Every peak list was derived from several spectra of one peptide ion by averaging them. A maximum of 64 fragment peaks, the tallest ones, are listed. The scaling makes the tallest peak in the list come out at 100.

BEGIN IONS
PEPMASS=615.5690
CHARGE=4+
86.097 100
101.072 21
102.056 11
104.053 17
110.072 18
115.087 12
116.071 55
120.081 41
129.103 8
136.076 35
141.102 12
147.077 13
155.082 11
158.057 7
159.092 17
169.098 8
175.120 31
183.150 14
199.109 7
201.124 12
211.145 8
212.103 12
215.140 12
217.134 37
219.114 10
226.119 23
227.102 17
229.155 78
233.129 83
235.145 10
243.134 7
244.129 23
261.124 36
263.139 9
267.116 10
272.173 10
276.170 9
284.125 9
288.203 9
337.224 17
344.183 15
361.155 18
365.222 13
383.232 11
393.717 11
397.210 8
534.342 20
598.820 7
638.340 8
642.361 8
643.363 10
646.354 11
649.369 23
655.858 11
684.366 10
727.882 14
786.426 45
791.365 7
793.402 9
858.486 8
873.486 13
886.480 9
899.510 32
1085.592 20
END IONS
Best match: LEKNIPYM(+15.99)SGPQWLHDFVLR (prob. 0.99)
Modified residues: oxidation on M8
Intensity explained: 42%
Bond coverage: 11 of 19
Organism: Escherichia coli
Residues the ladder does not order: L1-E2, K3-M8, P11-Q12, F17-V18
Ion assignments:
m/z 86.097: immonium L/I
m/z 101.072: immonium Q
m/z 102.056: immonium E
m/z 104.053: immonium M
m/z 110.072: immonium H
m/z 120.081: immonium F
m/z 136.076: immonium Y
m/z 159.092: immonium W
m/z 175.120: y1+
m/z 215.140: a2+
m/z 243.134: b2+
m/z 288.203: y2+
m/z 393.717: y6++
m/z 534.342: y4+
m/z 598.820: y9-NH3++
m/z 649.369: y5+
m/z 655.858: y10++
m/z 684.366: y11++
m/z 727.882: y12++
m/z 786.426: y6+
m/z 899.510: y7+
m/z 1085.592: y8+

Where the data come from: The analysed material came from Escherichia coli. Peptides were fragmented with HCD.